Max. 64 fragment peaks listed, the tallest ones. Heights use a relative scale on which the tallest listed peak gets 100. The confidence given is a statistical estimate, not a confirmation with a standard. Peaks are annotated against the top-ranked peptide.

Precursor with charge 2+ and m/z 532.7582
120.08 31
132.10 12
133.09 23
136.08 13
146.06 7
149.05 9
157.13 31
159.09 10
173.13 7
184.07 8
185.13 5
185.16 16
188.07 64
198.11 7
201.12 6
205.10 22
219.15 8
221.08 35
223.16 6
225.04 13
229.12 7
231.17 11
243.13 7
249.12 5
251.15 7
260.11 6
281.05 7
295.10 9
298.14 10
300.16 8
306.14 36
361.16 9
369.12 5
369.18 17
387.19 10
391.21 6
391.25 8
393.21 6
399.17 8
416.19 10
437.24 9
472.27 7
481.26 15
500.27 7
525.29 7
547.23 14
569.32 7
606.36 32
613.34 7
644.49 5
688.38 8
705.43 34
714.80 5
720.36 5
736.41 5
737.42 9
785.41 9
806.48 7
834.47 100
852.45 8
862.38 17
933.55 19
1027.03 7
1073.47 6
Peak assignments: 157.13: a2; 159.09: W immonium; 185.13: b2; 205.10: y1; 300.16: b3; 306.14: y2; 361.16: int MQT; 369.18: b4-H2O; 387.19: b4; 416.19: y3-H2O; 472.27: a5; 500.27: b5; 547.23: y4-H2O; 862.38: y7-H2O
Putative peptide: ALDSIMQTW
Confidence in the match: almost certain, 99%
Could also be: none in contention
Molecular formula: C47H73N11O15S | Calculated mass: 1063.5008 Da | Precursor mass error: +1.0 ppm | Bonds covered: 6 of 8 | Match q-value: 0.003 | Protein's organism: Homo sapiens | Order taken from the database: A1-L2, M6-Q7
Apparently also in the isolation window: HLLLEVEVI, 2+, precursor 532.82. Ions: 132.10: y1; 231.17: y2; 251.15: b2; 606.36: b5; 705.43: b6; 834.47: b7; 933.55: b8

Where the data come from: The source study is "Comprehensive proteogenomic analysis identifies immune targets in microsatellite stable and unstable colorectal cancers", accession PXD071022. The sample was sourced from Homo sapiens. Conditions of this sample: material: primary tumor tissue (colon); clinical group: gastrointestinal stromal tumor; extract: HLA class I peptides (W6/32 immunoprecipitation). Digestion: none; peptides measured without protease treatment. MS/MS acquired on Orbitrap Ascend.